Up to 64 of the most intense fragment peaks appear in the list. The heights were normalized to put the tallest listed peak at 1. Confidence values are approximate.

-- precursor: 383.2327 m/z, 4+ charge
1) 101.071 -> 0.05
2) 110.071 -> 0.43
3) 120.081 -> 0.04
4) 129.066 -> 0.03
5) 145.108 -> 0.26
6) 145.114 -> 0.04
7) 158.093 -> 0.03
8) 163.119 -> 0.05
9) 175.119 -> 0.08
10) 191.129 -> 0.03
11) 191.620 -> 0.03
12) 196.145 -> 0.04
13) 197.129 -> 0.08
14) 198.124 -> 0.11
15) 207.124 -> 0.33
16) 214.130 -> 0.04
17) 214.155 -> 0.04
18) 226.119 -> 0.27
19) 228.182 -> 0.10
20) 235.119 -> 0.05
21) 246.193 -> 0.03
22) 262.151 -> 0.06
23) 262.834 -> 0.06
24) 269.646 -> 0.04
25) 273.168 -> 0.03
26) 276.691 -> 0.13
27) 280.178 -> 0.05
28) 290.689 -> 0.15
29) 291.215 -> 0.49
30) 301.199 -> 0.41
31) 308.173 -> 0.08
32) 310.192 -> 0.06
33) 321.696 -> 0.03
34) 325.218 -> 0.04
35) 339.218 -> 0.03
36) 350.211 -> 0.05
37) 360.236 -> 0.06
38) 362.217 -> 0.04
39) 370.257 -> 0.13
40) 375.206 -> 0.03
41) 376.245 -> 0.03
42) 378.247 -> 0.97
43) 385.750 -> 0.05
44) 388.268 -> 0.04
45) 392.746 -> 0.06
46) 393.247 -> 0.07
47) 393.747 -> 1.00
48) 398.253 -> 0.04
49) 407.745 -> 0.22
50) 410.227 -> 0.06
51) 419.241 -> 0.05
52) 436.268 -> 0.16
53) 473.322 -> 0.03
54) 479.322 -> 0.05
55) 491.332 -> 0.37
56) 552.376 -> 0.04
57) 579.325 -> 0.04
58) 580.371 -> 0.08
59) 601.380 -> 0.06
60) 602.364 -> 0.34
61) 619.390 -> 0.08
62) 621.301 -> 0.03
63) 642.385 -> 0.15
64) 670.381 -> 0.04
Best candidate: (itraq4)-YK(itraq4)PHPQISK(itraq4) (very high, 99%)
Calculated mass: 1528.9091 Da | Mass error: -4.8 ppm | Intensity explained: 58% | Species: Mus musculus
Marked peaks: Q immonium (101.07), H immonium (110.07), intact tag (145.11), internal-PQ-CO (198.12), internal-PH-CO (207.12), y6 4+ (214.13), internal-PQ (226.12), internal-PH (235.12), a1 (280.18), b2 2+ (290.69), y1 (291.22), b1 (308.17), b3 2+ (339.22), y5-NH3 2+ (350.21), y2-H2O (360.24), internal-K(itraq4)P (370.26), y2 (378.25), b4 2+ (407.75), y3-H2O (473.32), y3 (491.33), a2 (552.38), b2 (580.37), y4-H2O (601.38), y4-NH3 (602.36), y4 (619.39)

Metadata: Organism(s): Mus musculus. The sample: material: sperm; itraq mix: Cmtm4 knockout and wild type. Protease: trypsin. Spectra from Q Exactive.